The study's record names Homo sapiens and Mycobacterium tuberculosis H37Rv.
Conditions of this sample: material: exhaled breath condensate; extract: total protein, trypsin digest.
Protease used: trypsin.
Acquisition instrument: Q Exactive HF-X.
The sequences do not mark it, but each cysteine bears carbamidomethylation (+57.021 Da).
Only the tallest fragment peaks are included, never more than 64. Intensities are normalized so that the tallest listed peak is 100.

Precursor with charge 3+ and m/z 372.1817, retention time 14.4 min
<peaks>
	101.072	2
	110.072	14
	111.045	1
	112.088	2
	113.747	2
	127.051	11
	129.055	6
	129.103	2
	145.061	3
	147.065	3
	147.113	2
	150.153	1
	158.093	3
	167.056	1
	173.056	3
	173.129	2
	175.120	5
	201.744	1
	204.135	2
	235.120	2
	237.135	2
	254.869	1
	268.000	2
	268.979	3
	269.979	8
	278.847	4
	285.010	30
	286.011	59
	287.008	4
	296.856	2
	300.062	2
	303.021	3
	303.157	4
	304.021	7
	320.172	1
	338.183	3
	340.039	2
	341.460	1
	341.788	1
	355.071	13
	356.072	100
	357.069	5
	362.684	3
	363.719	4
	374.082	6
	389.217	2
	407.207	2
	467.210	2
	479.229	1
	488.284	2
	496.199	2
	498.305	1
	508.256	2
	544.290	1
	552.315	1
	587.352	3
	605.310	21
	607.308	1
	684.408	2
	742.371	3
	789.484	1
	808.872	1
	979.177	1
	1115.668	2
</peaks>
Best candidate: GDTVHPTTMR (confidence 99%)
Elemental formula: C45H75N15O16S; Monoisotopic mass: 1113.5237 Da; Precursor mass error: -0.4 ppm; Intensity explained: 17%; Bonds covered: 6 of 9; Source protein: Probable oxidoreductase (Rv1751, O65936); Position in protein: 93-102; Protein's organism: Mycobacterium tuberculosis; Order taken from the database: G1-D2, T3-V4, T8-M9
Annotation:
y1 +R	175.120
y3 +TM	407.207
y4 +T	508.256
y5 +P	605.310
y5 2+	303.157
y6 +H	742.371
b2 +GD	173.056
y1-NH3	158.093
y6-H2O 2+	362.684
a2	145.061
imm(H)	110.072
imm(R-NH3)	112.088